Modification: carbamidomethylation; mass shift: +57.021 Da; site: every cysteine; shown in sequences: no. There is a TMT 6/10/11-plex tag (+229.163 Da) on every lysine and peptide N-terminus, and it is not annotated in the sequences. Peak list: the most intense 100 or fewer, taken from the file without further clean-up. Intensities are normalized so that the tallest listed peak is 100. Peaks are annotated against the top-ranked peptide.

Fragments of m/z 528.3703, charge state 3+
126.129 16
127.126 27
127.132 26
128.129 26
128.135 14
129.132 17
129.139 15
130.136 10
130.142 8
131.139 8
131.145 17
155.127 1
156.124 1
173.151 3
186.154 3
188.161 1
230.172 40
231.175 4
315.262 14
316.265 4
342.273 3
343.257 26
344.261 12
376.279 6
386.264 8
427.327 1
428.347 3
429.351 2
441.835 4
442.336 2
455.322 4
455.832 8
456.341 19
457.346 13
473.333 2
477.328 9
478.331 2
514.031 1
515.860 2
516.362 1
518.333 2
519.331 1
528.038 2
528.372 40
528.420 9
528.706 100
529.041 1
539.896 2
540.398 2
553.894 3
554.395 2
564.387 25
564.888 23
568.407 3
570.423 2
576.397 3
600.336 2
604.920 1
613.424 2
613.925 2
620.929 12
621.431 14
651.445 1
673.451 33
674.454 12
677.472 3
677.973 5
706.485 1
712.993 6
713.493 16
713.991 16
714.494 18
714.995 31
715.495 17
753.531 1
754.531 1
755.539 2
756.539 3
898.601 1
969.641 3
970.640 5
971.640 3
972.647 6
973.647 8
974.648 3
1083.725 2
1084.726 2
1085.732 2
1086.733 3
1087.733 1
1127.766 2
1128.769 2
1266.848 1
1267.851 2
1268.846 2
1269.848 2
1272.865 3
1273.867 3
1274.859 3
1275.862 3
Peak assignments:
y1+ +K	376.279
y2+ +T	477.328
y3+ +V	576.397
y4+ +P	673.451
y5++ +K	515.860
y6+ +P	1127.766
y6++	564.387
y7++ +L	620.929
b1+ +I	343.257
b2+ +L	456.341
b4++ +PK	455.832
b6++ +PV	553.894
a1+	315.262
a2+	428.347
prec+++	528.372
int. KPV	554.395
int. LPK	568.407
int. PKPV	651.445
intact tag	230.172
reporter ion	126.129
reporter ion	127.126
reporter ion	127.132
reporter ion	128.129
reporter ion	128.135
reporter ion	129.132
reporter ion	129.139
reporter ion	130.136
reporter ion	130.142
reporter ion	131.139
reporter ion	131.145
intact tag 13C	231.175
a1+ 13C	316.265
b1+ 13C	344.261
y2+ 13C	478.331
y5++ 13C	516.362
y6++ 13C	564.888
y7++ 13C	621.431
y4+ 13C	674.454
y6+ 13C	1128.769
Candidates, best first:
* ILPKPVTK (prob. 0.99)
PTMs: only the fixed ones; Molecular formula: C67[13C]12H138N13[15N]3O16; Calculated mass: 1582.0790 Da; Mass error: +6.3 ppm; Backbone bonds with an ion: 7 of 7; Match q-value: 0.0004; Order not fixed by the main ion series: none

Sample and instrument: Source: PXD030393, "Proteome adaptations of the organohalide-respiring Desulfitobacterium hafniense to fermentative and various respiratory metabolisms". The origin of the sample is Desulfitobacterium hafniense DCB-2. Conditions of this sample: strain: DCB-2; material: cells; extract: OFF-Gel peptide fraction; fraction: 12. The proteins were cleaved with trypsin. Instrument used: Orbitrap Fusion Lumos. Fragmentation used: HCD.